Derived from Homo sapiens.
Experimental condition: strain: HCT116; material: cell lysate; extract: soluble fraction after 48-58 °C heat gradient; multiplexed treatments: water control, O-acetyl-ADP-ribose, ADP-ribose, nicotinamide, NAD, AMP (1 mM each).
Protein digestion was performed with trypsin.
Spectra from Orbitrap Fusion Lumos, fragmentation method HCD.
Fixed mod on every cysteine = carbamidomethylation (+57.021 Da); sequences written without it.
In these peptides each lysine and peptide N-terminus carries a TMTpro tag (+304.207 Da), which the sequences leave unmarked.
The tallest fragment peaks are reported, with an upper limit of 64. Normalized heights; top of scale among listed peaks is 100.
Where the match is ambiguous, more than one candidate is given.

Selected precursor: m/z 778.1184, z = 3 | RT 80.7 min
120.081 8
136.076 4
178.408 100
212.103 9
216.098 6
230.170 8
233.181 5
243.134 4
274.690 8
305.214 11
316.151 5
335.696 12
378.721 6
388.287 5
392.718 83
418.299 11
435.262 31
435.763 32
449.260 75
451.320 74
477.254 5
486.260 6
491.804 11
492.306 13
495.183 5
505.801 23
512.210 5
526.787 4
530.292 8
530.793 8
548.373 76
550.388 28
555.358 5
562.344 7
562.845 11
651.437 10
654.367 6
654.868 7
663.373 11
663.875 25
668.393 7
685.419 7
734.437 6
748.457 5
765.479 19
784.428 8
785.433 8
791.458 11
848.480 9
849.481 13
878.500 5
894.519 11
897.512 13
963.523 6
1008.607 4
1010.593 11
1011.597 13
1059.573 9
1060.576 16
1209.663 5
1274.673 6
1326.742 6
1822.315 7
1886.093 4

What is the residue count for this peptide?
Number of residues: 15.

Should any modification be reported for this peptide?
No, nothing to report.

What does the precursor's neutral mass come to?
2331.333 Da [(m/z − 1.00728) × 3].

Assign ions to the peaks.
216.098 int(NT)
243.134 int(LE)
305.214 cleaved tag
316.151 int(ISD)
335.696 b3(2+)
392.718 b4(2+)
418.299 b1
449.260 b5(2+)
451.320 y1
505.801 b6(2+)
550.388 y2
555.358 b2
562.344 b7(2+)
651.437 y3
654.367 b9-H2O(2+)
654.868 b9-H2O(2+) isotope
663.373 b9(2+)
748.457 y4-NH3
765.479 y4
784.428 b4
894.519 y5
897.512 b5
1010.593 b6
1011.597 b6 isotope
1209.663 y8

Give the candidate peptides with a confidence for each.
LHDNLIISDLENTVK (almost certain, 99%)

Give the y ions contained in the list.
y1, y2, y3, y4, y5 and y8.